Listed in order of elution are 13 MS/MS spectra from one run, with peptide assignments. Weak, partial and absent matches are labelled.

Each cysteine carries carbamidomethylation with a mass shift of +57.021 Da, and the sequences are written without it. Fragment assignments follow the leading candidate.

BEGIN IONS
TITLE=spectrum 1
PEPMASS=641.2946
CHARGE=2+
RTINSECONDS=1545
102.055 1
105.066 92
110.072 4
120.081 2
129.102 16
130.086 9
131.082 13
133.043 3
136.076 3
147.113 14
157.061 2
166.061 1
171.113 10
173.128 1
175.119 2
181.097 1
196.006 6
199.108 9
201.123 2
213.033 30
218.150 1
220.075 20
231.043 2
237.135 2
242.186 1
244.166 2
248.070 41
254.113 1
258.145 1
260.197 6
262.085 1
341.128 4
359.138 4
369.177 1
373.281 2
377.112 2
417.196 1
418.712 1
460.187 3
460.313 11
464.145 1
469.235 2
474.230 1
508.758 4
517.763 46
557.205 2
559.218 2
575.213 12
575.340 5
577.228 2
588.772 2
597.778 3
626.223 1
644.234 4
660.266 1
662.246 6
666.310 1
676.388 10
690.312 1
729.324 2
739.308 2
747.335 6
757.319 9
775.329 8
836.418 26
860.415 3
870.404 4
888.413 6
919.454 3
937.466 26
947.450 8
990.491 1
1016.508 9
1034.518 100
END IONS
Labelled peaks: {"y9+": 1034.518, "y9++": 517.763, "b2+": 248.070, "y8+": 937.466, "y7+": 836.418, "a2+": 220.075, "y1-H2O+": 129.102, "y1+": 147.113, "internal-PTCTD": 575.213, "y4+": 460.313, "internal-PT-CO": 171.113, "y6+": 676.388, "y9-H2O+": 1016.508, "y1-NH3+": 130.086, "internal-PT": 199.108, "internal-PTCTDS": 662.246, "y2+": 260.197, "y5+": 575.340, "internal-CPT-H2O": 341.128, "internal-CPT": 359.138, "y9-H2O++": 508.758, "internal-PTCT": 460.187, "y8-H2O+": 919.454, "y10++": 597.778, "Imm-C(cam)": 133.043, "y3+": 373.281, "internal-SL": 201.123, "internal-CTD": 377.112, "y10-H2O++": 588.772, "y8++": 469.235, "internal-TC": 262.085, "internal-PT-H2O": 181.097, "internal-CTDS": 464.145, "internal-SL-CO": 173.128, "internal-TDSL": 417.196, "y2-H2O+": 242.186, "y7++": 418.712}
Proposed peptide: SCPTCTDSLLK [0.99]
Precursor error: +0.4 ppm | Matched intensity: 64% | Neutral mass: 1280.575 Da | Residues the ladder does not order: none

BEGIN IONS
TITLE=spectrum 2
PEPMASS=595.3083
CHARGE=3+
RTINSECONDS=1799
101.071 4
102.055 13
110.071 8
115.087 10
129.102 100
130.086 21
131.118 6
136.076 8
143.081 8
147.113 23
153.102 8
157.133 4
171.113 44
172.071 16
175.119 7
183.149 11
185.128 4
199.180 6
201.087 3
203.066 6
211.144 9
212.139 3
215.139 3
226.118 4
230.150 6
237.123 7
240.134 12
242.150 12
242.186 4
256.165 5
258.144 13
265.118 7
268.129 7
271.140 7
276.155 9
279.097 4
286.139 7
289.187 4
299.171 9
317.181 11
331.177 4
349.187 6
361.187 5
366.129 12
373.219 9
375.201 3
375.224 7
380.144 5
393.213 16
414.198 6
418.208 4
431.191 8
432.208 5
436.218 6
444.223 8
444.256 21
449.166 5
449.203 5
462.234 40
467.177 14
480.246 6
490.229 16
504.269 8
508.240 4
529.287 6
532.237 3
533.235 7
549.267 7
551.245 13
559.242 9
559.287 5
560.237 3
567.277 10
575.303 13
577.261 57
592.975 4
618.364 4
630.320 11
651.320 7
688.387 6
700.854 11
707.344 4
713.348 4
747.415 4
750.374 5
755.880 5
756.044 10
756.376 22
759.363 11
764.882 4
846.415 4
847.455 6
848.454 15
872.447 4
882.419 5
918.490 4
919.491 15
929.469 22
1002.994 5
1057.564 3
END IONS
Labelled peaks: {"y9+": 929.469, "y14-NH3++": 756.376, "y4+": 444.256, "Imm-E": 102.055, "y13++": 700.854, "y7+": 759.363, "y6+": 630.320, "a2+": 115.087, "y3+": 373.219, "b2+": 143.081, "y5-H2O++": 271.140, "y1+": 175.119, "y12++": 651.320, "y10++": 529.287, "b3+": 256.165, "y14-H2O++": 755.880, "y5+": 559.287, "Imm-Q": 101.071, "y14++": 764.882, "y8+": 872.447, "y10+": 1057.564}
Proposed peptide: AALQVDEKGLEADAPTR [0.99]
Precursor error: -4.5 ppm | Matched intensity: 20% | Neutral mass: 1782.903 Da | Residues the ladder does not order: D6-E7, P15-T16

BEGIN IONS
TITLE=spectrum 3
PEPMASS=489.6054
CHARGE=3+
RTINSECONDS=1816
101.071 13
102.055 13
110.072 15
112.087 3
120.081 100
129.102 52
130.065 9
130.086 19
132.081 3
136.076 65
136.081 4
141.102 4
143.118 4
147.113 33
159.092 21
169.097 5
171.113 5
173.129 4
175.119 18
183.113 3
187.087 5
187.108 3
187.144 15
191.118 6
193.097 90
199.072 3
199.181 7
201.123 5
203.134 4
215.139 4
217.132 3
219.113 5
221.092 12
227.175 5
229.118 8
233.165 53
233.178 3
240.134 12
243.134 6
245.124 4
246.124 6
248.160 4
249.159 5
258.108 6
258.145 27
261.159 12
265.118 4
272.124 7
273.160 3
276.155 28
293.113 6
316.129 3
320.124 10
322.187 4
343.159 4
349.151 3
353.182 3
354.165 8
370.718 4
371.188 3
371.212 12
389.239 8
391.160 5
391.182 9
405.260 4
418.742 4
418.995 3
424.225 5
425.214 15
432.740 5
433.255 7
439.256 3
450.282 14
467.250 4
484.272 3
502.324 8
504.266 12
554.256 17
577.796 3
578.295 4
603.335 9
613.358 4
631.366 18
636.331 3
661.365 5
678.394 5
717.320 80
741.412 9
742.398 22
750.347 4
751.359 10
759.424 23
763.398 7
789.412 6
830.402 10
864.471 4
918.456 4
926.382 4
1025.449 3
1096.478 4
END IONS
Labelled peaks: {"y1-H2O+": 129.102, "y1+": 147.113, "y2+": 276.155, "y2-H2O+": 258.145, "Imm-W": 159.092, "y1-NH3+": 130.086, "Imm-H": 110.072, "b4+": 450.282, "Imm-E": 102.055, "y4+": 504.266, "y3+": 391.182, "y5+": 603.335, "b4-NH3+": 433.255, "y6+": 789.412, "b6+": 678.394, "y3-H2O++": 187.087, "b7++": 432.740, "b7-NH3++": 424.225, "b6-NH3+": 661.365, "b7+": 864.471, "y7+": 918.456, "y9++ iso1": 578.295, "internal-ALH": 322.187, "y9++": 577.796, "b2-NH3+": 183.113, "b4-NH3++": 217.132}
Proposed peptide: KALHVEWVIDEK [0.99]
Precursor error: +1.0 ppm | Matched intensity: 27% | Neutral mass: 1465.794 Da | Residues the ladder does not order: K1-L3

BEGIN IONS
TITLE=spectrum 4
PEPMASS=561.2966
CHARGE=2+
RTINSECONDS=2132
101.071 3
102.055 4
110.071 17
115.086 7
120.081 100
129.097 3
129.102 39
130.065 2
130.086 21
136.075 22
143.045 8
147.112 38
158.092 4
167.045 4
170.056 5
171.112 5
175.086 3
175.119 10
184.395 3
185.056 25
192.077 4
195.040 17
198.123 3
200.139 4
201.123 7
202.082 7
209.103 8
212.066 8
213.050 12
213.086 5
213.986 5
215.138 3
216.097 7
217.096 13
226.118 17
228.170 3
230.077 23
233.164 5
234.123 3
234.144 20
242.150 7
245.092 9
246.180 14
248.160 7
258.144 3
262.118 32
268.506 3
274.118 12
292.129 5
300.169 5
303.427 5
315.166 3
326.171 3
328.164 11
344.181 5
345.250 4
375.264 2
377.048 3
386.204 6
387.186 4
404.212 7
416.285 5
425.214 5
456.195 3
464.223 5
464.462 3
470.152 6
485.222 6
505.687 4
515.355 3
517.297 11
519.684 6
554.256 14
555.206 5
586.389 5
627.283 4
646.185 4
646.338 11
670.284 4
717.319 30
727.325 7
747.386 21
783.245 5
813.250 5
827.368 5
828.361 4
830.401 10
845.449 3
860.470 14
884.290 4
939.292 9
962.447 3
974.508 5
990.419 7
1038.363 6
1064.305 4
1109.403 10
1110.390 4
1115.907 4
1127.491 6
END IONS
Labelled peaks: {"Imm-F": 120.081, "y1-H2O+": 129.102, "y1+": 147.112, "b2+": 262.118, "y1-NH3+": 130.086, "y6+": 747.386, "y7+": 860.470, "y5+": 646.338, "y4+": 517.297, "b2-NH3+": 245.092, "y3+": 404.212, "y3-H2O+": 386.204, "internal-LTE": 344.181, "y8+": 974.508, "y3-NH3+": 387.186, "Imm-E": 102.055, "internal-LTE-H2O": 326.171, "a2+": 234.123, "Imm-Q": 101.071, "y2-H2O+": 258.144}
Proposed peptide: FNLTEIQEK [0.99]
Precursor error: +2.0 ppm | Matched intensity: 37% | Neutral mass: 1120.579 Da | Residues the ladder does not order: Q7-E8

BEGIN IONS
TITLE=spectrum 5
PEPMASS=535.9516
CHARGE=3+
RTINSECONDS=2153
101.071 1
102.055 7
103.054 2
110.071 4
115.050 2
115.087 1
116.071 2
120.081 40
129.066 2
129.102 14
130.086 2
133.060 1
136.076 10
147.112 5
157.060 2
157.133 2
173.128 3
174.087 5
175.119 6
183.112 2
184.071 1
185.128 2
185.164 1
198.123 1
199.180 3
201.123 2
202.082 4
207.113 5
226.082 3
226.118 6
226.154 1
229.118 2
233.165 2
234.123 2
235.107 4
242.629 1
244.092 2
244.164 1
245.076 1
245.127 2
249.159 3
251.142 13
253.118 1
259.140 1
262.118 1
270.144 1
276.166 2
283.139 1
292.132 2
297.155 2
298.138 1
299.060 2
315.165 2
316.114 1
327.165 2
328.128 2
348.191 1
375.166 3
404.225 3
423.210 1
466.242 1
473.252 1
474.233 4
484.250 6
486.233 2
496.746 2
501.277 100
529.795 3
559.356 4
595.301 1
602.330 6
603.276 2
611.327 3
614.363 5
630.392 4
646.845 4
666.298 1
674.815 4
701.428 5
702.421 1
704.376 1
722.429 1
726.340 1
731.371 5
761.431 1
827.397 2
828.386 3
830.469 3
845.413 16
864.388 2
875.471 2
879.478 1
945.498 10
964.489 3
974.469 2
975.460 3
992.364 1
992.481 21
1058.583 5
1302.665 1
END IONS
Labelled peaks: {"y4+": 501.277, "Imm-F": 120.081, "b8+": 992.481, "b7+": 845.413, "y4++": 251.142, "Imm-Y": 136.076, "Imm-E": 102.055, "internal-PQ": 226.118, "y1+": 175.119, "b5+": 602.330, "y4-NH3+": 484.250, "y5+": 614.363, "b6+": 731.371, "internal-PYNV": 474.233, "a8+": 964.489, "b8-NH3+": 975.460, "y3+": 404.225, "b7-NH3+": 828.386, "internal-PYN": 375.166, "internal-EN-H2O": 226.082, "internal-VE": 229.118, "internal-VE-CO": 201.123, "y7+": 875.471, "y2+": 276.166, "internal-PQT": 327.165, "internal-PYNVE": 603.276, "internal-NF-CO": 234.123, "internal-EN": 244.092, "b7-H2O+": 827.397, "b4-NH3+": 486.233, "b8-H2O+": 974.469, "b8++": 496.746, "b2+": 226.154, "Imm-Q": 101.071, "internal-PQ-CO": 198.123, "y2-NH3+": 259.140, "b7++": 423.210, "internal-NF": 262.118, "y6+": 761.431, "y4-NH3++": 242.629}
Proposed peptide: KPYNVENFIPQTR [0.99]
Precursor error: +1.2 ppm | Matched intensity: 66% | Neutral mass: 1604.833 Da | Residues the ladder does not order: K1-P2, Y3-V5

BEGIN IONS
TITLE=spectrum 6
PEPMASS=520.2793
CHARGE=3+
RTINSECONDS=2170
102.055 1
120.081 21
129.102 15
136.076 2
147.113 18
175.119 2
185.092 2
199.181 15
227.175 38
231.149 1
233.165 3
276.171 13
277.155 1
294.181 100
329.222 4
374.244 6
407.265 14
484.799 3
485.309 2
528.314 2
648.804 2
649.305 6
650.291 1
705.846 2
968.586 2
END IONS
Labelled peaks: {"Imm-F": 120.081, "y8++": 484.799, "a2+": 185.092, "y1+": 175.119, "y8+": 968.586, "y9++": 528.314, "Imm-E": 102.055}
Proposed peptide: DPSGFSPEVQKIVR [0.60]
Neutral mass: 1557.816 Da

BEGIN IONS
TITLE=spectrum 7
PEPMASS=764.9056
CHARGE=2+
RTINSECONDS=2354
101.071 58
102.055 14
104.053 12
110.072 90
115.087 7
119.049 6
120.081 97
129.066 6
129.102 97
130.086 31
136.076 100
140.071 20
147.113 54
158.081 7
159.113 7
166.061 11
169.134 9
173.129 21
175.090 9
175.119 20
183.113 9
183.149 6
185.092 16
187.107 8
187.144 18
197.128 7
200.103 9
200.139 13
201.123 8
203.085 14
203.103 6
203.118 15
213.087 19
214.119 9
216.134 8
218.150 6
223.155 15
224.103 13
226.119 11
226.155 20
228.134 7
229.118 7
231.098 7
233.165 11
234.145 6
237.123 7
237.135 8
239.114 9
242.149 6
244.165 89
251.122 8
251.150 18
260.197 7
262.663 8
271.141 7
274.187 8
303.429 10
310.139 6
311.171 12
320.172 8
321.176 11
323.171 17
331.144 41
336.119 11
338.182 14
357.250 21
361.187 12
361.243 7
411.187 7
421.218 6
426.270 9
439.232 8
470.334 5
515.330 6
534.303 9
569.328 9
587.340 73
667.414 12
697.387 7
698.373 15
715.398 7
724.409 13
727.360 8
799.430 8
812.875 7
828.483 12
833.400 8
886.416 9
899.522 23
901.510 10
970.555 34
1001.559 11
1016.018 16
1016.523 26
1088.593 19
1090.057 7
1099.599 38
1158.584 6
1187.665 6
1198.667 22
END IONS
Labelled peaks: {"y1-H2O+": 129.102, "y5+": 587.340, "Imm-Q": 101.071, "y1+": 147.113, "b3+": 331.144, "y10+": 1099.599, "y9+": 970.555, "y1-NH3+": 130.086, "y8+": 899.522, "y11+": 1198.667, "y6-NH3+": 698.373, "b2+": 203.085, "Imm-E": 102.055, "y7+": 828.483, "Imm-M": 104.053, "a2+": 175.090, "y5-H2O+": 569.328, "y6+": 715.398, "y2+": 260.197, "y6-H2O+": 697.387, "y3+": 361.243}
Proposed peptide: MAQVEAALQPETLK [0.99]
Precursor error: -0.0 ppm | Matched intensity: 34% | Neutral mass: 1527.797 Da | Residues the ladder does not order: M1-A2, P10-E11

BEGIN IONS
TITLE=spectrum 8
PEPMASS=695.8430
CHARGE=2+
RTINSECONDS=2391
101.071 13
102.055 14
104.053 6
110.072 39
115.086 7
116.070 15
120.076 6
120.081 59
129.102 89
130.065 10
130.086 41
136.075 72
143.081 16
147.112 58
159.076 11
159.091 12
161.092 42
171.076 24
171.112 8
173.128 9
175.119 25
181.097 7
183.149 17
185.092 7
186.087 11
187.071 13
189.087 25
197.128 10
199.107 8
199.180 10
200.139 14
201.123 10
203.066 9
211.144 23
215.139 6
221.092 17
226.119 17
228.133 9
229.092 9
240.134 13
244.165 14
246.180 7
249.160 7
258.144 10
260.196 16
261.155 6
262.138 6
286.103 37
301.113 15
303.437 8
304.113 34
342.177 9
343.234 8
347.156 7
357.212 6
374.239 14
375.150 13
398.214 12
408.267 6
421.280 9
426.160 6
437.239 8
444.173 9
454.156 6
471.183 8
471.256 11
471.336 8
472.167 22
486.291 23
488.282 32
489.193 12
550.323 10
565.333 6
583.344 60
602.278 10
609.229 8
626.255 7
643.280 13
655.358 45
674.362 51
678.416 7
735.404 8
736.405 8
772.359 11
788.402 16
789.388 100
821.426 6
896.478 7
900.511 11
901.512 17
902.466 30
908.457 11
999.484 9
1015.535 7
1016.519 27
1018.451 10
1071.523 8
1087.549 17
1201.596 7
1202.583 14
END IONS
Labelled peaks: {"y1-H2O+": 129.102, "Imm-Y": 136.075, "Imm-F": 120.081, "y1+": 147.112, "y1-NH3+": 130.086, "Imm-H": 110.072, "b2+": 221.092, "y3+": 398.214, "y7+": 908.457, "y8+": 1071.523, "y2+": 261.155, "y6+": 821.426}
Proposed peptide: YGVYSYIFHNK [0.90]
Precursor error: -0.2 ppm | Matched intensity: 24% | Neutral mass: 1389.671 Da | Residues the ladder does not order: Y1-G2, Y6-F8
Probably mixed in: TSDANINWNNLK (2+, m/z 695.34): b2+ 189.087, y2+ 260.196, b3+ 304.113, y3+ 374.239, b4+ 375.150, y4+ 488.282, b5+ 489.193, b6+ 602.278, y5+ 674.362, y6+ 788.402, y8+ 1015.535, y10+ 1201.596

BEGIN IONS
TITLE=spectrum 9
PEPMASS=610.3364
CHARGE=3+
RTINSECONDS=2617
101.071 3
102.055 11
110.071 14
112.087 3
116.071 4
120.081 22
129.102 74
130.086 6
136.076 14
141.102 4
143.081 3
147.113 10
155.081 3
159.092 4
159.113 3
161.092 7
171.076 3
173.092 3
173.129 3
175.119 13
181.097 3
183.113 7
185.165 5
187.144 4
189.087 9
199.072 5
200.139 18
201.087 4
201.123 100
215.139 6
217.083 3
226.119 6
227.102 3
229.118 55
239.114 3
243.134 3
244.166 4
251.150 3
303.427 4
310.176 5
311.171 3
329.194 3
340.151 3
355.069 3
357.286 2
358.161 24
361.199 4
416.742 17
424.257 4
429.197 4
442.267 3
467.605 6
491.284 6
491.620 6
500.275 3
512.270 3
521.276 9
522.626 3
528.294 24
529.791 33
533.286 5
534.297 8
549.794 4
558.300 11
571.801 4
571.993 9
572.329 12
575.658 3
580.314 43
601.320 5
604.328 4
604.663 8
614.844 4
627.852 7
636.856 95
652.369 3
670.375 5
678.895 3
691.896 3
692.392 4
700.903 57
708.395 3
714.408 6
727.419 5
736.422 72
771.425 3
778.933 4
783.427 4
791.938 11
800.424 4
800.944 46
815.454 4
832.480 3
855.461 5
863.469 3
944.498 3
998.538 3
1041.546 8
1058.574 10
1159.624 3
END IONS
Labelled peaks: {"a2+": 201.123, "y10++": 636.856, "y12++": 736.422, "y11++": 700.903, "b2+": 229.118, "y13++": 800.944, "y9++": 580.314, "y8++": 529.791, "b3+": 358.161, "internal-AK": 200.139, "y6++": 416.742, "y1+": 175.119, "y14+++ iso1": 572.329, "y13-H2O++": 791.938, "Imm-E": 102.055, "y8+": 1058.574, "y8-NH3++": 521.276, "y14+++": 571.993, "y13+++": 534.297, "p-NH3+++": 604.663, "y8-NH3+": 1041.546, "y10-H2O++": 627.852, "y12+++ iso1": 491.620, "internal-LT": 215.139, "y5-NH3+": 714.408, "y12+++": 491.284, "y12-H2O++": 727.419, "y4-NH3+": 601.320, "b6+": 670.375, "y6-NH3+": 815.454, "internal-EA": 201.087, "p-H2O+++": 604.328, "y2+": 361.199, "b4+": 429.197, "internal-LT-CO": 187.144, "y11-NH3++": 692.392, "Imm-W": 159.092, "y9-NH3++": 571.801, "y7-NH3+": 944.498, "y6+": 832.480, "internal-LE": 243.134, "y9+": 1159.624, "y3-NH3+": 500.275, "internal-EA-CO": 173.092, "y11-H2O++": 691.896, "b6-H2O+": 652.369, "b7+": 771.425, "internal-PE": 227.102, "b3-H2O+": 340.151, "internal-LEAK": 442.267, "Imm-R-NH3": 112.087}
Proposed peptide: DLEAKLTPETLTRWR [0.99]
Precursor error: +1.7 ppm | Matched intensity: 70% | Neutral mass: 1827.987 Da | Residues the ladder does not order: P8-E9, T10-R13

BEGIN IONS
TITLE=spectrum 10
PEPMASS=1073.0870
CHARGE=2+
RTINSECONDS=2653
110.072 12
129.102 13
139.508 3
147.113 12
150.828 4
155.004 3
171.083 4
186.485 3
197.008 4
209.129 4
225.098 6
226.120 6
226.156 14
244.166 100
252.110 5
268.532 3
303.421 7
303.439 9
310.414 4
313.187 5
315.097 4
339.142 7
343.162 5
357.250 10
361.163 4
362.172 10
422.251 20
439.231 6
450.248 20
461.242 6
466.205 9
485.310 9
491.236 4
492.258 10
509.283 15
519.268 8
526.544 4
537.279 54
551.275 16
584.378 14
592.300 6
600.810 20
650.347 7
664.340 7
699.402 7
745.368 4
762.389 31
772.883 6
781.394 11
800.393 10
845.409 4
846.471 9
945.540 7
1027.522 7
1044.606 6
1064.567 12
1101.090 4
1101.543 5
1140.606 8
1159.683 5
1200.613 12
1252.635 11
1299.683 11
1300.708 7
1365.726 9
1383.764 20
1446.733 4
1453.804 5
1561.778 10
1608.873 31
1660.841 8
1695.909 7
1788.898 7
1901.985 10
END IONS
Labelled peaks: {"y2+": 244.166, "b5+": 537.279, "b7+": 762.389, "y14+": 1608.873, "b11++": 600.810, "y12+": 1383.764, "a4+": 422.251, "b4+": 450.248, "b10++": 551.275, "a5+": 509.283, "y5+": 584.378, "y2-H2O+": 226.156, "y1-H2O+": 129.102, "y1+": 147.113, "Imm-H": 110.072, "p-NH3++": 1064.567, "b11+": 1200.613, "b14++": 781.394, "b12+": 1299.683, "b14+": 1561.778, "internal-VFD": 362.172, "b17+": 1901.985, "y3+": 357.250, "y4+": 485.310, "y7+": 846.471, "b5-H2O+": 519.268, "b15+": 1660.841, "y15+": 1695.909, "internal-PQPQNV": 664.340, "y6+": 699.402, "internal-NHS": 339.142, "b12++": 650.347, "b16+": 1788.898, "y8+": 945.540, "internal-PQNV": 439.231, "b14-NH3++": 772.883, "internal-VVFD": 461.242, "internal-HS": 225.098, "b11-NH3++": 592.300, "y9+": 1044.606, "internal-PQ": 226.120, "internal-NH": 252.110, "internal-DVQ": 343.162, "b3+": 313.187, "b10+": 1101.543, "b7-NH3+": 745.368}
Proposed peptide: VVNHSPQPQNVVFDVQIPK [0.90]
Precursor error: +10.1 ppm | Matched intensity: 80% | Neutral mass: 2144.159 Da | Residues the ladder does not order: V1-N3, P6-Q7, P8-N10

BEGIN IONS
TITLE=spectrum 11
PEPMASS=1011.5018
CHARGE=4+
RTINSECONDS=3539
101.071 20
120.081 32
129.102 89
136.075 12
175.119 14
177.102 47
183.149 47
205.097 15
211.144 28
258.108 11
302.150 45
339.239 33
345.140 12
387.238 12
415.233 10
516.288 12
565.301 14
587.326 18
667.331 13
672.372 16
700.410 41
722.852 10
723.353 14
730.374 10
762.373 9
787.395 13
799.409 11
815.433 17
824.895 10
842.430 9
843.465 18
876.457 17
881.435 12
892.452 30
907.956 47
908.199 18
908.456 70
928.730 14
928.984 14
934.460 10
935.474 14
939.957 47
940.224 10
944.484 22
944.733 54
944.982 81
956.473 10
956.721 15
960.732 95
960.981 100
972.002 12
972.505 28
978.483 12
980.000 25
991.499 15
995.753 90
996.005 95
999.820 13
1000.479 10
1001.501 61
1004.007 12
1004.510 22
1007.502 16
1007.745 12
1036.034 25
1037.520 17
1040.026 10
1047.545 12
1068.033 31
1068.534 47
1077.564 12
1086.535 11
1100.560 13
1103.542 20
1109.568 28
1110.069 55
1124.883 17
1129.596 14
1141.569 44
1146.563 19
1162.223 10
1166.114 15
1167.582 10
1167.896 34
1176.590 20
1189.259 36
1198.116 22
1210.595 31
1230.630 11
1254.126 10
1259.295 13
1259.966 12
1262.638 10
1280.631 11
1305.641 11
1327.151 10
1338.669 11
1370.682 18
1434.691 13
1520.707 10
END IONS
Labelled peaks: {"y17-CH4SO++ iso1": 908.456, "y9+": 1001.501, "y21-CH4SO++ iso1": 1110.069, "a2+": 177.102, "y17++": 939.957, "y20++ iso1": 1068.534, "y17-CH4SO++": 907.956, "b3+": 302.150, "y21++": 1141.569, "y6+": 700.410, "internal-PIK": 339.239, "Imm-F": 120.081, "y20++": 1068.033, "y21-CH4SO++": 1109.568, "y20-CH4SO++": 1036.034, "y18++ iso1": 1004.510, "y22++": 1198.116, "y8+": 944.484, "Imm-Q": 101.071, "b10+": 1176.590, "y5+": 587.326, "y7+": 815.433, "b6+": 672.372, "y22-CH4SO++": 1166.114, "b2+": 205.097, "y10+": 1129.596, "y10++": 565.301, "y1+": 175.119, "y12++": 667.331, "y13+": 1434.691, "b7+": 787.395, "y18++": 1004.007, "a4+": 387.238, "y4+": 516.288, "b9+": 1047.545, "b15++": 881.435, "internal-EQS": 345.140, "y18-CH4SO++": 972.002, "b8+": 934.460, "y26+++": 956.473, "b4+": 415.233, "internal-PIKEDF": 730.374, "b14++": 824.895}
Proposed peptide: GFPIKEDFLEQSEQLFGAKPM(ox)SLTGM(ox)KGEDLANINR [0.99]
Precursor error: -0.9 ppm | Matched intensity: 43% | Neutral mass: 4041.978 Da | Residues the ladder does not order: G1-F2, K5-E6, Q11-Q14, G17-A18, P20-L23, G25-M26, N33-N35

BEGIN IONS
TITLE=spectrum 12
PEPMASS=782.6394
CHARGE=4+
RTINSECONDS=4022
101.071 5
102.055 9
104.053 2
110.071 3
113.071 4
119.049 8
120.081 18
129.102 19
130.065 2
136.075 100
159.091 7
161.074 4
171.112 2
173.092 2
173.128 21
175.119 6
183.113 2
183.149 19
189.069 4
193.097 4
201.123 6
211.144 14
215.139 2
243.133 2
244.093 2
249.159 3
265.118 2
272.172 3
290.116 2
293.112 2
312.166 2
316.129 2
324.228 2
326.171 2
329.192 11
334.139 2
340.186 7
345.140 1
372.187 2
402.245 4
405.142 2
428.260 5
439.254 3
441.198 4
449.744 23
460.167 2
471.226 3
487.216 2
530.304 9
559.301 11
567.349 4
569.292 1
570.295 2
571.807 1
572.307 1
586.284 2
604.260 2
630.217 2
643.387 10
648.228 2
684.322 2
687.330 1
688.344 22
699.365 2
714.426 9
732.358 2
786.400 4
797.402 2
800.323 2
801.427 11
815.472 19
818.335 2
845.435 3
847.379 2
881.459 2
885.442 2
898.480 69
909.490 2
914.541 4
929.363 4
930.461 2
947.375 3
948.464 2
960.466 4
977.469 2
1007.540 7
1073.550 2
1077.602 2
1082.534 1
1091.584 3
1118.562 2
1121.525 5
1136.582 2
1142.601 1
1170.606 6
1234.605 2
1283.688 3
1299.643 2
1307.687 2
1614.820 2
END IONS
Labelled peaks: {"Imm-Y": 136.075, "y8+": 898.480, "y8++": 449.744, "y6+": 688.344, "internal-PI-CO": 183.149, "internal-PI": 211.144, "y3+": 329.192, "y7+": 801.427, "y5+": 559.301, "Imm-E": 102.055, "internal-LEP": 340.186, "y1+": 175.119, "y4+": 428.260, "Imm-Q": 101.071, "internal-PIIDK": 567.349, "a2+": 161.074, "b2+": 189.069, "internal-PLDD": 441.198, "b9-H2O+": 929.363, "b9+": 947.375, "internal-PLEM": 471.226, "internal-PIID": 439.254, "y2+": 272.172, "internal-TDQD": 460.167, "b8+": 818.335, "internal-GL": 171.112, "internal-PLDDY": 604.260, "internal-DQ": 244.093, "internal-LE-CO": 215.139, "y3-NH3+": 312.166, "internal-LE": 243.133, "y8-NH3+": 881.459, "y14+": 1614.820, "internal-PII": 324.228, "b6-H2O+": 630.217, "internal-PLD": 326.171, "b8-H2O+": 800.323, "internal-PLEMV": 570.295, "b4+": 405.142, "b3+": 290.116, "Imm-M": 104.053, "b6+": 648.228, "internal-TDQ": 345.140}
Proposed peptide: GMTDQDGLEPIIDKPLDDYLPLEMVGPR [0.99]
Precursor error: +1.0 ppm | Matched intensity: 61% | Neutral mass: 3126.528 Da | Residues the ladder does not order: G1-M2, Q5-D6, G7-L8, P10-K14, P15-L20

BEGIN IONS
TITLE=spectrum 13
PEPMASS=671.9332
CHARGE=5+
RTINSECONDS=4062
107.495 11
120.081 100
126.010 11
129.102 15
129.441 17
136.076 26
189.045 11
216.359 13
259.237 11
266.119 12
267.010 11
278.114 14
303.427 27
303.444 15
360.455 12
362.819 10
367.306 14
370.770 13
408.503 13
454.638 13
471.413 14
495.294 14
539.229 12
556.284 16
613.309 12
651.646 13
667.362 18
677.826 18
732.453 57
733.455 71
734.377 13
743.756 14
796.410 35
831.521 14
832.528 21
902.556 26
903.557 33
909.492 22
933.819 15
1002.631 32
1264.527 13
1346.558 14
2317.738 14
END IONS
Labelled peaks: {"Imm-F": 120.081, "y7+": 796.410, "Imm-Y": 136.076, "y8+": 909.492, "y6+": 667.362, "y12++": 677.826, "y10++": 556.284, "y13++": 734.377, "internal-NYNF": 539.229, "y11++": 613.309}
Proposed peptide: FPLYNLGFGNNLNYNFLENMALENHGLAR [0.90]
Precursor error: +1.5 ppm | Matched intensity: 31% | Neutral mass: 3354.630 Da | Residues the ladder does not order: F1-F16, M20-A21, N24-R29

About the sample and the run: Digestion of the proteins employed trypsin. Instrument | Q Exactive HF-X.